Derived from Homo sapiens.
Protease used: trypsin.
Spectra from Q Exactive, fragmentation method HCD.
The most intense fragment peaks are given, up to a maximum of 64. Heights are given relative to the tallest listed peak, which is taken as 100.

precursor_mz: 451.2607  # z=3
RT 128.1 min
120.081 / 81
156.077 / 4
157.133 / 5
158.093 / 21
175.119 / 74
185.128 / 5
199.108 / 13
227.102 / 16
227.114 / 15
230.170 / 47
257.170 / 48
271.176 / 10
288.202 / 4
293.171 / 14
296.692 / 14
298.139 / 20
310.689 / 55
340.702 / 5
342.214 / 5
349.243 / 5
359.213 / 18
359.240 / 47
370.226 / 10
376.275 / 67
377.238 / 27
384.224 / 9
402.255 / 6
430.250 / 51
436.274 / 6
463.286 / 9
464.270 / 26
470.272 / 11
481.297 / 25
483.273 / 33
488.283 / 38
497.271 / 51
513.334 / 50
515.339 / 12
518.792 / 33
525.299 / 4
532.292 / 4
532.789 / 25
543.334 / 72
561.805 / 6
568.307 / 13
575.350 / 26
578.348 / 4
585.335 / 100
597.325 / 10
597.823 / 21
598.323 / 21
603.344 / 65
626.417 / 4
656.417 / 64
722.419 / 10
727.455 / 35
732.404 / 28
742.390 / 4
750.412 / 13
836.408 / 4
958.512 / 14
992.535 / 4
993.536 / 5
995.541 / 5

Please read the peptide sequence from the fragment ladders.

The uncharged mass of the precursor at m/z 451.2607 (3+) is 1350.760 Da.

From the C-terminus, the y series, with water plus one proton (19.018) as its origin:
y1 175.119: +156.101 = R
y2 288.202: +113.083 = L/I
y3 359.240: +71.038 = A
y4 488.283: +129.043 = E
y5 585.335: +97.052 = P
y6 732.404: +147.069 = F
Spacing between the final y ion and MH+: 619.36 = residues left unassigned

We read the b series from the N-terminus, starting from a proton (1.007):
b1 377.238: +376.231 = F with the terminal +229.16
b2 464.270: +87.032 = S
b? 993.536: +529.266 = residues left unassigned
(MH+ - H2O) less the final b ion: 340.22 = residues left unassigned

Given the precursor mass, the b ion at 464.270 and the y ion at 732.404 break bonds that are 156.10 apart: R

(tmt)-FSRFPEALR matches; calculated mass 1350.761 Da. The mass differences alone cannot distinguish L from I.

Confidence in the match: 99%
Matched peaks: y(1) at 175.119 | y(2) at 288.202 | y(3) at 359.240 | y(4) at 488.283 | y(5) at 585.335 | y(5) 2+ at 293.171 | y(6) at 732.404 | b(1) at 377.238 | b(2) at 464.270 | b(3) 2+ at 310.689 | b(4) 2+ at 384.224 | b(6) at 993.536 | b(6) 2+ at 497.271 | b(7) 2+ at 532.789 | y(1)-NH3 at 158.093 | y(2)-NH3 at 271.176 | y(3)-NH3 at 342.214 | y(4)-H2O at 470.272 | y(5)-NH3 at 568.307 | y(8)-NH3 at 958.512 | b(3)-NH3 at 603.344 | b(4)-NH3 at 750.412 | a(1) at 349.243 | a(2) at 436.274 | internal AL-CO at 157.133 | internal AL at 185.128 | internal PE-CO at 199.108 | internal PE at 227.102 | internal PEA at 298.139 | imm(F) at 120.081 | whole tag at 230.170